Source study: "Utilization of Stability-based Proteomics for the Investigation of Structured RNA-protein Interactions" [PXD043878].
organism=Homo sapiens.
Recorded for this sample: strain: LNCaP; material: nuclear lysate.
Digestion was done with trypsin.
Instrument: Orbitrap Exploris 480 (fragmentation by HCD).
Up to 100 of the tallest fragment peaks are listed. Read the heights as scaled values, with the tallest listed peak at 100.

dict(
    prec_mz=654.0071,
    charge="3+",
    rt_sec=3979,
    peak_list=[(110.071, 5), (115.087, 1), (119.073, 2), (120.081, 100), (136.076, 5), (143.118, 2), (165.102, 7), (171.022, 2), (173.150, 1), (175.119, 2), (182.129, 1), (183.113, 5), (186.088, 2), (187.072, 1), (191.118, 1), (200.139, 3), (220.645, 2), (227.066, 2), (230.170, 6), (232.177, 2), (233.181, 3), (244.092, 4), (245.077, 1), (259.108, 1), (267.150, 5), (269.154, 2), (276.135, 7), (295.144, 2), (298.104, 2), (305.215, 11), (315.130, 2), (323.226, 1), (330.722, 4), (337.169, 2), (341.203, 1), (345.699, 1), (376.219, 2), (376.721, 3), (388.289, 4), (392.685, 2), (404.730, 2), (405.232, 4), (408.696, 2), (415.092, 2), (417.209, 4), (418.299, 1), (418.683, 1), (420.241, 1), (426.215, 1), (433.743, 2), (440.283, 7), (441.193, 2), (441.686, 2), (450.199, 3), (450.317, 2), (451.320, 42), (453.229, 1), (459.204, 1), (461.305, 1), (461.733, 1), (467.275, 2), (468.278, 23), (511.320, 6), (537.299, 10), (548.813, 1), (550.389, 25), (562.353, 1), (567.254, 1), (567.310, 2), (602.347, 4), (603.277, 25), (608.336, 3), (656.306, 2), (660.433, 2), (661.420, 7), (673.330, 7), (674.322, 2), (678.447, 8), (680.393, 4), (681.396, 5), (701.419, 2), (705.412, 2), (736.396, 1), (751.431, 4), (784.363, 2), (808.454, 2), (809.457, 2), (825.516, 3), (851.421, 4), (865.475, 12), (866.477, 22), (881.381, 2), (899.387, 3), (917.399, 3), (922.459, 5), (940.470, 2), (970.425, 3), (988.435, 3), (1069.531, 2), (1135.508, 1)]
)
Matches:
* [TMTpro]-YC[Dioxidation]AQDAFFQVK[TMTpro] (probable, 90%)
Mods: a TMTpro tag on the N-terminus, dioxidation on C2 and a TMTpro tag on K11
Chemical formula: C77[13C]14H136N16[15N]4O25S
Share of listed intensity explained: 57%
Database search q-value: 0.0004
Source protein: Delta(3,5)-Delta(2,4)-dienoyl-CoA isomerase, mitochondrial (ECH1, Q13011)
Protein positions: 186-196
Taxon: Homo sapiens
Order not shown by the fragments: A3-D5
Labelled peaks: imm(F) at 120.081; imm(Y) at 136.076; internal DA at 187.072; internal QD at 244.092; internal FF-28 at 267.150; internal FQ at 276.135; internal FF at 295.144; cleaved tag at 305.215; internal AQD at 315.130; a1 at 440.283; y1 at 451.320; b1 at 468.278; y2 at 550.389; b2 at 603.277; b3-18 at 656.306; y3-18 at 660.433; y3-17 at 661.420; y3 at 678.447; b4-18 at 784.363; y4 at 825.516; b5-18 at 899.387; b5 at 917.399; b6-18 at 970.425; b6 at 988.435; b7 at 1135.508